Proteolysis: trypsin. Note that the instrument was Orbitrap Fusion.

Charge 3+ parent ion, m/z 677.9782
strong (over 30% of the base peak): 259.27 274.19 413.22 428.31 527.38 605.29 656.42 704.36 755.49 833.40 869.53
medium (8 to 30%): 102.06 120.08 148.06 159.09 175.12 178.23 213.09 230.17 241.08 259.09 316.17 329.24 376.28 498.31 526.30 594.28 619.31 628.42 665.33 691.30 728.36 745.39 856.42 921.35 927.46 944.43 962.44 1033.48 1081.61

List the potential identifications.
[TMT6plex]-VVVEVNPDWEEDDEE
Confidence: 0.99

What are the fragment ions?
ion	m/z
immonium E	102.06
y1	148.06
immonium W	159.09
cleaved tag	230.17
y2-H2O	259.09
b1	329.24
b2	428.31
b3	527.38
a4	628.42
b4	656.42
b5	755.49
b6	869.53
b8	1081.61

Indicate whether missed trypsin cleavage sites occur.
None were missed.

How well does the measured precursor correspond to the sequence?
The calculated m/z is 677.9793, so the error is -1.6 ppm.